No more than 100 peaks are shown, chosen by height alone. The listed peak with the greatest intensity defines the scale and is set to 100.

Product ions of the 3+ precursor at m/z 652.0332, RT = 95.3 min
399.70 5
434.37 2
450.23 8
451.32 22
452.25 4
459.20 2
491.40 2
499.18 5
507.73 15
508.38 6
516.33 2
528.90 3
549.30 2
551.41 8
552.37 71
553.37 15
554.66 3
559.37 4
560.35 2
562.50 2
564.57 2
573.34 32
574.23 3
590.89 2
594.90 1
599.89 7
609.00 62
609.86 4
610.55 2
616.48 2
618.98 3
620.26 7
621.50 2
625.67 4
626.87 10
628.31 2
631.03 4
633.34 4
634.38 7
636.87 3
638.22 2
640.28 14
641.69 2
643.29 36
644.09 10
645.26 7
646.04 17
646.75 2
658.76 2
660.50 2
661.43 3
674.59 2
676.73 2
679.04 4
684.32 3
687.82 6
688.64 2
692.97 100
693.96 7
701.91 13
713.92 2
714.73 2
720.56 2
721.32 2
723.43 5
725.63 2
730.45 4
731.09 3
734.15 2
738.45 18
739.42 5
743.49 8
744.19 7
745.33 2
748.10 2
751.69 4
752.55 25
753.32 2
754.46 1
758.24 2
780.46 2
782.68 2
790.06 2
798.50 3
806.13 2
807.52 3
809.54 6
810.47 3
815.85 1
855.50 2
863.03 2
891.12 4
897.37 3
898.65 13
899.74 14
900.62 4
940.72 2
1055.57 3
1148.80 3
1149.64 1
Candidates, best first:
1. [TMTpro]-GLSVHTDMASVTK[TMTpro]: 0.99
Precursor error: -3.7 ppm | Intensity explained: 62% | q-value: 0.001 | Protein: Segment polarity protein dishevelled homolog DVL-2 (DVL2, O14641) | Protein's organism: Homo sapiens | Observed mass: 1953.078 Da | Residues the ladder does not order: G1-S3, S10-V11
Fragment ions: 692.97 b11-H2O++ | 552.37 y2+ | 609.00 b9++ | 643.29 b10-H2O++ or b4-H2O+ | 573.34 b8++ | 752.55 b12++ | 451.32 y1+ | 738.45 y4+ | 646.04 prec-H2O+++ | 507.73 b7++ | 553.37 y2+ iso1 | 899.74 b6+ | 701.91 b11++ | 809.54 y5+ | 739.42 y4+ iso1 | 900.62 b6+ iso1 | 452.25 y1+ iso1 | 810.47 y5+ iso1 | 661.43 b4+ | 798.50 b5+ | 1055.57 y7+ | 562.50 b3+

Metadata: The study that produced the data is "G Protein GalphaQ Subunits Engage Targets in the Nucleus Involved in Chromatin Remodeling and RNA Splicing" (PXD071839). The biological source of the sample is Homo sapiens. Recorded for this sample: strain: HEK293A; material: cells; extract: streptavidin pulldown of biotinylated proteins; multiplexed conditions: Galphaq(Q209L)-TurboID, Galphaq(wild type)-TurboID, TurboID-CaaX control. The proteins had been digested by trypsin. For these measurements the instrument was Orbitrap Fusion and fragmentation was done by CID. Fragment masses are of low resolution, good to about 0.5 m/z.